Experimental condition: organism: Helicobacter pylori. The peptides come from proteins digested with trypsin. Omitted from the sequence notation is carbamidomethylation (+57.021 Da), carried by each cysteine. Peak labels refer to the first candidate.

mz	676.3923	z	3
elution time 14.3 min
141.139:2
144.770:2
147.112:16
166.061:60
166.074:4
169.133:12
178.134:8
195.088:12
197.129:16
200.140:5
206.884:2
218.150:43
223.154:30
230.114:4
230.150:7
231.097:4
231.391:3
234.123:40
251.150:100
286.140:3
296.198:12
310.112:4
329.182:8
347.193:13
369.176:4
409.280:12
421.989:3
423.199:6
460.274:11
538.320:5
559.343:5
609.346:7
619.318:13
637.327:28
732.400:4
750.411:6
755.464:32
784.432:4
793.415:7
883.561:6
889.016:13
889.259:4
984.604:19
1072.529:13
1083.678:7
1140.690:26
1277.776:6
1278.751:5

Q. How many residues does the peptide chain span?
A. 19 residues in total.

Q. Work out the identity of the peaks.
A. 147.112 [y1], 218.150 [y2], 347.193 [y3], 460.274 [y4], 559.343 [y5], 755.464 [y7], 883.561 [y8], 984.604 [y9], 1083.678 [y10], 1140.690 [y11], 889.016 [y17 2+], 251.150 [b2], 423.199 [b4], 637.327 [b6], 750.411 [b7], 200.140 [y2-H2O], 329.182 [y3-H2O], 619.318 [b6-H2O], 732.400 [b7-H2O], 223.154 [a2], 169.133 [internal PV-CO], 195.088 [internal HG], 197.129 [internal PV], 230.150 [internal TK], 286.140 [internal GDL], 296.198 [internal PVV], 310.112 [internal HGD], 409.280 [internal PVVL], 538.320 [internal PVVLE]

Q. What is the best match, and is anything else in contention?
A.
  IHGDLTLHGVTKPVVLEAK (99%)

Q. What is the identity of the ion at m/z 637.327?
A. That peak, m/z 637.327, is b6: the first 6 residues (IHGDLT), charge 1+.

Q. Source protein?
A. Polyisoprenoid-binding protein (HK440_07125, A0A0J8GYW4, Helicobacter pylori), residues 110 to 128; the same sequence is also encoded elsewhere (other genes: 18).

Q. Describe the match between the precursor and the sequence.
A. Compared with the calculated m/z (676.3931), the error amounts to -1.2 ppm.

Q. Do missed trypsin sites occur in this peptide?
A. No.